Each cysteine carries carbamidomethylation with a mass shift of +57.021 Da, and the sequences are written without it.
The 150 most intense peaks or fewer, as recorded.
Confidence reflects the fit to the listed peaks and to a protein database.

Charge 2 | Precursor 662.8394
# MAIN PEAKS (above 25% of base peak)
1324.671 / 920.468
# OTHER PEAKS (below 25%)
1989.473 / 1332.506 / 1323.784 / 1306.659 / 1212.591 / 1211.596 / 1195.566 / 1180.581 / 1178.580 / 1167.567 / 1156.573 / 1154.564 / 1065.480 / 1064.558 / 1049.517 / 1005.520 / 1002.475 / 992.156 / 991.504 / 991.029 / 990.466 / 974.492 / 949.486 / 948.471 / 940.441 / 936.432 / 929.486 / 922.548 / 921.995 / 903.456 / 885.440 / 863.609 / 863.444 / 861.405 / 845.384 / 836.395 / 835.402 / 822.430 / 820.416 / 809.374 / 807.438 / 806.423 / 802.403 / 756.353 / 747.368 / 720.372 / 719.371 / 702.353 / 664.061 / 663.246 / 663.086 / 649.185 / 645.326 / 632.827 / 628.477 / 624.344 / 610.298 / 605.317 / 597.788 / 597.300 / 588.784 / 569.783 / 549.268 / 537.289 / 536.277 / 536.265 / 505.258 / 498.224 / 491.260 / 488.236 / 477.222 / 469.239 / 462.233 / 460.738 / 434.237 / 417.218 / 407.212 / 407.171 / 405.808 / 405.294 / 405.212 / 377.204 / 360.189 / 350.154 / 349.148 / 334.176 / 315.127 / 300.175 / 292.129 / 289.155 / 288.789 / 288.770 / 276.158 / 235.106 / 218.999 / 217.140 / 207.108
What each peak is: 276.158 y2, 377.204 y3, 505.258 y4, 806.423 y6, 863.444 y7, 920.468 y8, 460.738 y8^2+, 991.504 y9, 1154.564 y10, 1211.596 y11, 334.176 b3, 405.212 b4, 462.233 b5, 719.371 b7, 360.189 b7^2+, 820.416 b8, 948.471 b9, 1049.517 b10, 1178.580 b11, 488.236 y4-17, 597.300 y11-18^2+, 597.788 y11-17^2+, 702.353 b7-17, 802.403 b8-18, 434.237 a5, 1324.671 precursor, 235.106 YA internal, 292.129 GYA internal, 349.148 GYAG internal, 1212.591 y11 isotope
Best candidate: IGYAGGK(lac)TQTEK [high, 90%]
Mods: lactylation on K7 | Molecular formula: C57H93N15O21 | Share of listed intensity explained: 89% | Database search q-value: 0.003 | Protein match: Long-chain fatty acid transport protein 2 (Slc27a2, O35488) | Position in protein: 436-447 | Organism: Mus musculus | Observed mass: 1323.664 Da | Termini: one end was not made by the enzyme

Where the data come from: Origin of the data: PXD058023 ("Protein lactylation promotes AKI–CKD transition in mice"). The sample analysed here came from Mus musculus. Sample details: material: kidney. Cleaved with trypsin. Instrument of acquisition: timsTOF Pro. Fragment m/z values are singly charged equivalents where a charge could be assigned, and as recorded otherwise.